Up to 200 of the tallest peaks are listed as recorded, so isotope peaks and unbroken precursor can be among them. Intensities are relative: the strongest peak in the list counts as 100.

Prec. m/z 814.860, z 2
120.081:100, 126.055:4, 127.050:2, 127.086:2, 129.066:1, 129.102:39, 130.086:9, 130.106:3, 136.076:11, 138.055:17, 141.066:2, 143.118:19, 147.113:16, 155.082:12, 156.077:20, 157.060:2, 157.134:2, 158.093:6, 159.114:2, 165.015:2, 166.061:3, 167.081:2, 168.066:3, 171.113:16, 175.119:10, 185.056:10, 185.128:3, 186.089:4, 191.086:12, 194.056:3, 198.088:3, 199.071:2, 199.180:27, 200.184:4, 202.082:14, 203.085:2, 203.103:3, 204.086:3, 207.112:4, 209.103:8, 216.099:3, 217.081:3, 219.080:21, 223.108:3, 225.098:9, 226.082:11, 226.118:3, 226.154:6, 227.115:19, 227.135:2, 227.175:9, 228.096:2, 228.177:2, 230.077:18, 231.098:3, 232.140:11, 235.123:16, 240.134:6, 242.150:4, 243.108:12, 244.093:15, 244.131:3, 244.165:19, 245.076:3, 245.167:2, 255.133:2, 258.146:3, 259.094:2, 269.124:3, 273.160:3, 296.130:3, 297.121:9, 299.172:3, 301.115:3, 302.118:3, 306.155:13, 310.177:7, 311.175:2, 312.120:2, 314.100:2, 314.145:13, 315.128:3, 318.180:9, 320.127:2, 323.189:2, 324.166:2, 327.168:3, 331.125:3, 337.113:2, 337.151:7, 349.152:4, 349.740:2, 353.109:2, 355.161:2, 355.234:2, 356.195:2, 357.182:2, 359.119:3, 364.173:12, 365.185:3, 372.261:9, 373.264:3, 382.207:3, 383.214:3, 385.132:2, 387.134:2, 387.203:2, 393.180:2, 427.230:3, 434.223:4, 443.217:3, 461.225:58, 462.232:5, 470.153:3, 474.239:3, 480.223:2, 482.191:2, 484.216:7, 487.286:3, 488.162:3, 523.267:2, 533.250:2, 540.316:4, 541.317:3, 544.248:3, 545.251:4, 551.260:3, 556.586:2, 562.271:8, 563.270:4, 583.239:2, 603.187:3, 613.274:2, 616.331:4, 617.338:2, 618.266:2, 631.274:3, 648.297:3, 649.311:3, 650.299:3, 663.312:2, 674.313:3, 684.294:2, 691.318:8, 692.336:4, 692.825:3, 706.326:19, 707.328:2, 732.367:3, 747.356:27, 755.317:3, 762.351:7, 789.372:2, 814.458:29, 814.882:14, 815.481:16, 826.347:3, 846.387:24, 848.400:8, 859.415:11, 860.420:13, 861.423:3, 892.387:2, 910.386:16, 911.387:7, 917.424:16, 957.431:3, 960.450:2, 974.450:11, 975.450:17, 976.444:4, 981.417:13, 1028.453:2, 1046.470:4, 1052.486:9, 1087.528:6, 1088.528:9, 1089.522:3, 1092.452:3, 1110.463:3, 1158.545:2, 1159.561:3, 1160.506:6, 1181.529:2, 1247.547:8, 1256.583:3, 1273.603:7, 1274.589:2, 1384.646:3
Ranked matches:
- GLFSNEAGM(ox)GSTPHAH	secure
Mods: oxidation on M9; Elemental formula: C68H101N21O24S; Calculated monoisotopic mass: 1627.7049 Da; Protein: Amino acid carrier family protein (TDE_1259, Q73N96); Position in protein: 287-302; Measured neutral mass: 1627.705 Da; Residues whose order the peaks leave open: G1-L2, S4-N5, G8-M9
Labelled peaks: 120.081 -> immonium F | 143.118 -> a2 | 156.077 -> y1 | 171.113 -> b2 | 209.103 -> y2-18 | 227.115 -> y2 | 297.121 -> int NEA-18 | 306.155 -> int PHA | 315.128 -> int NEA | 318.180 -> b3 | 331.125 -> int SNE | 349.152 -> int FSN | 364.173 -> y3 | 387.203 -> b4-18 | 443.217 -> y4-18 | 461.225 -> y4 | 462.232 -> int LFSN | 562.271 -> y5 | 563.270 -> y5 isotope | 631.274 -> b6-17 | 648.297 -> b6 | 649.311 -> y6 | 706.326 -> y7 | 707.328 -> y7 isotope | 846.387 -> y9-64 | 910.386 -> y9 | 911.387 -> y9 isotope | 917.424 -> y10-64 | 981.417 -> y10 | 1046.470 -> y11-64 | 1092.452 -> y11-18 | 1110.463 -> y11 | 1160.506 -> y12-64 | 1247.547 -> b13-18

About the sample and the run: The sample originates from Treponema denticola ATCC 35405. Recorded for this sample: strain: ATCC 35405. Proteins were subjected to digestion with trypsin. Measurements were performed with Q Exactive as the instrument.